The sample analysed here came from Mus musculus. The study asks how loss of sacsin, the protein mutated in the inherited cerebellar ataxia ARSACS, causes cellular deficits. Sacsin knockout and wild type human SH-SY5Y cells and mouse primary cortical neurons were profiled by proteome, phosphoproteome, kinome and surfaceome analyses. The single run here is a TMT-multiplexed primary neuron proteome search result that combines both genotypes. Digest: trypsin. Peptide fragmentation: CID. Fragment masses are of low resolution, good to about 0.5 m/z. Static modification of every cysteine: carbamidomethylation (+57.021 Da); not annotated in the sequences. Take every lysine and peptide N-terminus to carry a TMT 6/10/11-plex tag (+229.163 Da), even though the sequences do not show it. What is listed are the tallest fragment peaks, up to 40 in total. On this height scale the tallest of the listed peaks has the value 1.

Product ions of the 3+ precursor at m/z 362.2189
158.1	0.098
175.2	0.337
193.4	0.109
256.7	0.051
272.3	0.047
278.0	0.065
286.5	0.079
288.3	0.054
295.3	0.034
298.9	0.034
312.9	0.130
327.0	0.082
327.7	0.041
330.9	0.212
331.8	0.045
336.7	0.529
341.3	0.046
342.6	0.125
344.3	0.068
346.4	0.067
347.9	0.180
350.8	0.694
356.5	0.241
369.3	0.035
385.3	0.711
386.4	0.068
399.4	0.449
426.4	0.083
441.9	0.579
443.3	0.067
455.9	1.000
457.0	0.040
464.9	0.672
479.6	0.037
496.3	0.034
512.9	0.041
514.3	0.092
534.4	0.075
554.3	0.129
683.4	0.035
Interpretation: RGQEPLR (confidence 0.99)
Modified residues: only the fixed ones; Mass error: -0.3 ppm; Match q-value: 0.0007; Protein's organism: Mus musculus; Observed mass: 1083.635 Da
Marked peaks:
158.1  y1-NH3
175.2  y1
193.4  y3 2+ or b1 2+
288.3  y2
312.9  y5-H2O 2+
350.8  b4 2+
356.5  p-H2O 3+
385.3  y3
399.4  b5 2+
426.4  b2-NH3
443.3  b2
455.9  b6 2+
514.3  y4
554.3  b3-NH3
683.4  b4-NH3